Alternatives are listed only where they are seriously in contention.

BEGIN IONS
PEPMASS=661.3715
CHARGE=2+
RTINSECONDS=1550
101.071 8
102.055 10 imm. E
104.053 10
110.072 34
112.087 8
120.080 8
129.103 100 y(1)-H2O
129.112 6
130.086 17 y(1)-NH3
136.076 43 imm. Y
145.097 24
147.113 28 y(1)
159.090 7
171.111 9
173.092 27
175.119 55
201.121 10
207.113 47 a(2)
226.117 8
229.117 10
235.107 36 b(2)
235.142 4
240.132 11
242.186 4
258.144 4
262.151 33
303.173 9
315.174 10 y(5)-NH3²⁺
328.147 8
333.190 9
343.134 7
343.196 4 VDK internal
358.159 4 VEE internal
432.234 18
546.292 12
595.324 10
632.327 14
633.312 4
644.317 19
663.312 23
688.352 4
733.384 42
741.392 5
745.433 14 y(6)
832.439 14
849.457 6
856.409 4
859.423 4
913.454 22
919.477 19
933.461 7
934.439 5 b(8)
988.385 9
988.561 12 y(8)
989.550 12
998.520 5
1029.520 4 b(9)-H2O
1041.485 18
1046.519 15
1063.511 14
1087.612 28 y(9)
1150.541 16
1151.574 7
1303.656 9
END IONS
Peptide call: AYVDKVEELKK
ID confidence: 99%
PTMs: none; Theoretical neutral mass: 1320.7289 Da; Share of listed intensity explained: 36%; Bond coverage: 5 of 10; Order not shown by the fragments: A1-Y2, D4-K5, V6-E8, L9-K10

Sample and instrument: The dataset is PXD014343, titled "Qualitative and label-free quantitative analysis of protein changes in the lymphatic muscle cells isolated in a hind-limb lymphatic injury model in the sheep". Material from Ovis aries was analysed. Experimental condition: material: primary lymphatic muscle cells (cultured); medium: DMEM high glucose with 10% fetal bovine serum; pooling: cells pooled from three sheep by leg of origin. Enzyme used for proteolysis: trypsin. The measurements were made on Q Exactive.